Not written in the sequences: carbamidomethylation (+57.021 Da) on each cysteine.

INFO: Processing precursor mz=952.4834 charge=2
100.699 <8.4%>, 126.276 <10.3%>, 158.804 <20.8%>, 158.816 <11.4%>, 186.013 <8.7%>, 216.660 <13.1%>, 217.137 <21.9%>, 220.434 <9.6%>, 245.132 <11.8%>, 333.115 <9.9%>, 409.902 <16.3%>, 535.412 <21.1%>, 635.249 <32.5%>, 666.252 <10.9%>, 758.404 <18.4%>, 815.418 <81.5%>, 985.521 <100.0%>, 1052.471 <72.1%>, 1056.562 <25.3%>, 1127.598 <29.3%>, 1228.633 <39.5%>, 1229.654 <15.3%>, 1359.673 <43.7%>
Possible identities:
1. LMATQMTAAGLGPGVEQTK (90%)
Modifications: none | Chemical formula: C80H138N22O27S2 | Monoisotopic mass: 1902.9543 Da | Precursor error: -1.1 ppm | Matched intensity: 59% | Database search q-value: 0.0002 | Protein: Symplekin (SYMPK, Q92797) | Order not shown by the fragments: L1-M2, A3-Q5, G10-L11, P13-K19
Ions assigned:
- y7, 758.404
- y8, 815.418
- y10, 985.521
- y11, 1056.562
- y12, 1127.598
- y13, 1228.633
- y14, 1359.673
- b2, 245.132
- a2, 217.137

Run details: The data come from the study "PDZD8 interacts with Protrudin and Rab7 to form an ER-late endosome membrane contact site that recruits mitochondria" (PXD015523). This sample is of Homo sapiens origin. Sample conditions: strain: HCT116; material: cells; treatment: DSP crosslinking; extract: immunoprecipitation, on-bead tryptic digest. The digest was prepared with trypsin. Spectra were acquired on Q Exactive Plus. Fragment m/z values are singly charged equivalents where a charge could be assigned, and as recorded otherwise.